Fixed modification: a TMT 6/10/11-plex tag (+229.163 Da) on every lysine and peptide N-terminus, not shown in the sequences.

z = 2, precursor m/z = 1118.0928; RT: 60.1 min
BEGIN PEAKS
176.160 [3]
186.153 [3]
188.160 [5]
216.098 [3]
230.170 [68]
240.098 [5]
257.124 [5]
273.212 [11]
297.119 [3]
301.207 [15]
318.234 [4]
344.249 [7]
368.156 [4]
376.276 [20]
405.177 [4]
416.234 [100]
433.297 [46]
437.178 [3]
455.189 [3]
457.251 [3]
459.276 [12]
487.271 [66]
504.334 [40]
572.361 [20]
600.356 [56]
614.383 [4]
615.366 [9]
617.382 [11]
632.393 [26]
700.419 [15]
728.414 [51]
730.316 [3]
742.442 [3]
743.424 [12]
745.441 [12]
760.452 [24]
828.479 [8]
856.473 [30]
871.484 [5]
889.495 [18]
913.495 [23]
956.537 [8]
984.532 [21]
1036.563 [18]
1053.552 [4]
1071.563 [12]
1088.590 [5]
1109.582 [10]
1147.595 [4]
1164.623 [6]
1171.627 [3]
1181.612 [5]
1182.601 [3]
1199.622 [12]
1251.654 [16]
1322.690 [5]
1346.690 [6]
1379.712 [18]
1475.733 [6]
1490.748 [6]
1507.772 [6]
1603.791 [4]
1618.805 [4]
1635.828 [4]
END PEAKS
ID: ADALQQGASQFEQQAGK
How sure: 0.99
Next best: none in contention
Mods: only the fixed ones
Elemental formula: C90[13C]8H157N25[15N]2O32
Calculated mass: 2234.1697 Da
Bonds covered: 16 of 16
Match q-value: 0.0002
Ion assignments:
- 216.098: internal-SQ
- 230.170: whole tag
- 257.124: internal-QQ
- 273.212: a_1
- 301.207: b_1
- 376.276: y_1
- 405.177: internal-QFE
- 416.234: b_2
- 433.297: y_2
- 459.276: a_3
- 487.271: b_3
- 504.334: y_3
- 572.361: a_4
- 600.356: b_4
- 614.383: y_4-H2O
- 615.366: y_4-NH3
- 632.393: y_4
- 700.419: a_5
- 728.414: b_5
- 743.424: y_5-NH3
- 760.452: y_5
- 828.479: a_6
- 856.473: b_6
- 871.484: y_6-H2O
- 889.495: y_6
- 913.495: b_7
- 956.537: a_8
- 984.532: b_8
- 1036.563: y_7
- 1053.552: b_9-H2O
- 1071.563: b_9
- 1109.582: precursor-NH3 2+
- 1147.595: y_8-NH3
- 1164.623: y_8
- 1171.627: a_10
- 1181.612: b_10-H2O
- 1182.601: b_10-NH3
- 1199.622: b_10
- 1251.654: y_9
- 1322.690: y_10
- 1346.690: b_11
- 1379.712: y_11
- 1475.733: b_12
- 1490.748: y_12-NH3
- 1507.772: y_12
- 1603.791: b_13
- 1618.805: y_13-NH3
- 1635.828: y_13

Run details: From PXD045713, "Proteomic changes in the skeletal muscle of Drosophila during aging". Sample from Drosophila melanogaster. Experimental condition: run type: fraction series; strain: w1118; material: thorax (skeletal muscle), male; mixed conditions: age 1 week and 8 weeks; fraction: 15. Proteins were digested with trypsin. Instrument used: Orbitrap Fusion. Fragmentation used: HCD.